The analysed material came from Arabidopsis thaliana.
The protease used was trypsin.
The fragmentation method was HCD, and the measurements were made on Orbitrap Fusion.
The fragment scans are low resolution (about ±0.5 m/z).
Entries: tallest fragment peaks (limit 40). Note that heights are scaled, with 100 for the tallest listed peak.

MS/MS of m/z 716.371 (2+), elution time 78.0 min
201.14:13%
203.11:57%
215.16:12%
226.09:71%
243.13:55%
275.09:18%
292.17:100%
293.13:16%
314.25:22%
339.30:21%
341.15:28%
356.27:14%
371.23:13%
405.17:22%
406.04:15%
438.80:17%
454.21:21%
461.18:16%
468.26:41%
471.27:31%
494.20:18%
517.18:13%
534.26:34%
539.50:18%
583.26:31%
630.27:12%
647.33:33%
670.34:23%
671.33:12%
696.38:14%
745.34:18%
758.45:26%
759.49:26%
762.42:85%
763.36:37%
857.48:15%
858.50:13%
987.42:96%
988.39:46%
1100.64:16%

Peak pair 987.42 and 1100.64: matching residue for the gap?
Subtraction gives 113.22, which matches the residue mass of leucine or isoleucine (L/I) (113.08).

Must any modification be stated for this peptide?
No reportable modification.

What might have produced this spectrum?
#1 YQLELDPQLEAL	0.99

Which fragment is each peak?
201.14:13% none
203.11:57% y2
215.16:12% none
226.09:71% none
243.13:55% none
275.09:18% b2-17
292.17:100% b2
293.13:16% none
314.25:22% y3-18
339.30:21% none
341.15:28% none
356.27:14% none
371.23:13% none
405.17:22% b3
406.04:15% none
438.80:17% none
454.21:21% none
461.18:16% none
468.26:41% none
471.27:31% none
494.20:18% none
517.18:13% b4-17
534.26:34% b4
539.50:18% none
583.26:31% none
630.27:12% b5-17
647.33:33% b5
670.34:23% y6
671.33:12% y6 13C
696.38:14% none
745.34:18% b6-17
758.45:26% none
759.49:26% none
762.42:85% b6
763.36:37% b6 13C
857.48:15% none
858.50:13% none
987.42:96% b8
988.39:46% b8 13C
1100.64:16% b9